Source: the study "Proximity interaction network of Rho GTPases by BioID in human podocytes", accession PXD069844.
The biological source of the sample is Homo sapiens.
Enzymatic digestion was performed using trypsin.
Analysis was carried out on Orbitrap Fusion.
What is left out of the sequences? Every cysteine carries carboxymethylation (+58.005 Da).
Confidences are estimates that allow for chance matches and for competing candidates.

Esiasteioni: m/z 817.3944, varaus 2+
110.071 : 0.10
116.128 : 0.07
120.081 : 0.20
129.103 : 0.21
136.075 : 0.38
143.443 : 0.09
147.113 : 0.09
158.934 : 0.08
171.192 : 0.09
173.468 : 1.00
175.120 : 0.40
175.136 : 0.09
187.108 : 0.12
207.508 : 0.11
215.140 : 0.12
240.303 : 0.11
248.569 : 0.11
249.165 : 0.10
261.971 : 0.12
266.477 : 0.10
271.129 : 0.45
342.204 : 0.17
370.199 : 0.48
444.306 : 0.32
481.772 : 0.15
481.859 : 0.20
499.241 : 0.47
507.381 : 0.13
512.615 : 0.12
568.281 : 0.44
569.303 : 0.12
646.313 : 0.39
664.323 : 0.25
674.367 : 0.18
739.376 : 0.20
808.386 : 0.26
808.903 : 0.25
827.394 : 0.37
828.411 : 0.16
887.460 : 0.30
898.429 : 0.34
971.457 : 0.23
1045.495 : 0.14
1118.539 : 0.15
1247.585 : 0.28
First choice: (+27.99)-ELVEFAQDDDRLR
Confidence: 0.90
Calculated mass: 1632.7744 Da
Intensity explained: 44%
Backbone bonds with an ion: 7 of 12
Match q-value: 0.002
Protein match: Clathrin interactor 1 (CLINT1, Q14677)
Residues: 134-146
Taxon: Homo sapiens
Peak assignments: 120.081: F immonium, 175.120: y1, 271.129: b2, 342.204: a3, 370.199: b3, 444.306: y3, 499.241: b4, 568.281: y9++, 646.313: b5, 674.367: y5, 808.386: p-H2O++, 827.394: b7-H2O, 971.457: y8-NH3, 1118.539: y9-NH3